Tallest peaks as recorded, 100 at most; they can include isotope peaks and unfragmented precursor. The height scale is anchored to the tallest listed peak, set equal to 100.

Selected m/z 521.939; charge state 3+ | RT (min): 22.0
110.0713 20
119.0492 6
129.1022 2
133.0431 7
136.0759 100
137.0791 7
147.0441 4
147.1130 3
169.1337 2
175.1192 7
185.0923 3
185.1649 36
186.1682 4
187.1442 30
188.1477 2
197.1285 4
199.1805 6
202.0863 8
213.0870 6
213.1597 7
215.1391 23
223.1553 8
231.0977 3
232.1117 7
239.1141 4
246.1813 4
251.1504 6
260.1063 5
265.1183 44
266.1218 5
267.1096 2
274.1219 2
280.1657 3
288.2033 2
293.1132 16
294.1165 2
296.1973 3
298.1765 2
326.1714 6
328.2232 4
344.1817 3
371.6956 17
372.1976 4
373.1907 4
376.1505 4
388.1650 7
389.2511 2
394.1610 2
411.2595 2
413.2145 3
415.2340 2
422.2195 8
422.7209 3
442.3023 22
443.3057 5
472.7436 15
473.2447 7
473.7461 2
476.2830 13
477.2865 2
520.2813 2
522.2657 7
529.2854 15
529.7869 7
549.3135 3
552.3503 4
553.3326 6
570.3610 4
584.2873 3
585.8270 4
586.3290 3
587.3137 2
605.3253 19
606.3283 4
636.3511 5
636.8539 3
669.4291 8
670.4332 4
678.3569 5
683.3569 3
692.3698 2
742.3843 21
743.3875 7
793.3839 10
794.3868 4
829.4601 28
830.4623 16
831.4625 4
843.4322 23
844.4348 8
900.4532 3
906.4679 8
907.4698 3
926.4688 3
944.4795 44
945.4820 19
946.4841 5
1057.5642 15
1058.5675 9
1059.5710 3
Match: none found

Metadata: Proteins were proteolysed with trypsin. Acquisition was done on Q Exactive.